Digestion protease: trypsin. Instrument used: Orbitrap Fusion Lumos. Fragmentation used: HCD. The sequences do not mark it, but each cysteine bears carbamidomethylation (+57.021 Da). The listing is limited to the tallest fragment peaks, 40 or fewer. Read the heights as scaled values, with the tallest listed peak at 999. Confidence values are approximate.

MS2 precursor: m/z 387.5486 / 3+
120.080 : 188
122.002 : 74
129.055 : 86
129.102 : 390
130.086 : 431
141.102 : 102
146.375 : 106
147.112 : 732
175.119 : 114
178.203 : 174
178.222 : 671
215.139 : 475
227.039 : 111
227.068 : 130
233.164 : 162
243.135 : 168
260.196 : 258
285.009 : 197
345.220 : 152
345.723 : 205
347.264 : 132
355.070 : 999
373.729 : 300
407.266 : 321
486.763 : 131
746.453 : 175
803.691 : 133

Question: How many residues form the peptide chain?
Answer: Its length is 9 residues.

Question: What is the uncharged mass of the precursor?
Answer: That works out to 1159.624 Da: (m/z − 1.00728) × 3.

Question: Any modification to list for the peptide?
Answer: Yes, report a diglycine remnant of ubiquitin on K6.

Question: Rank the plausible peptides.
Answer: LEDGPK[GG]FLK
Confidence: firm

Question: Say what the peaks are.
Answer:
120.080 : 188 F immonium
122.002 : 74 none
129.055 : 86 none
129.102 : 390 y1-H2O
130.086 : 431 y1-NH3
141.102 : 102 none
146.375 : 106 none
147.112 : 732 y1
175.119 : 114 none
178.203 : 174 none
178.222 : 671 none
215.139 : 475 a2
227.039 : 111 none
227.068 : 130 none
233.164 : 162 none
243.135 : 168 b2
260.196 : 258 y2
285.009 : 197 none
345.220 : 152 none
345.723 : 205 none
347.264 : 132 none
355.070 : 999 none
373.729 : 300 y5++
407.266 : 321 y3
486.763 : 131 none
746.453 : 175 y5
803.691 : 133 none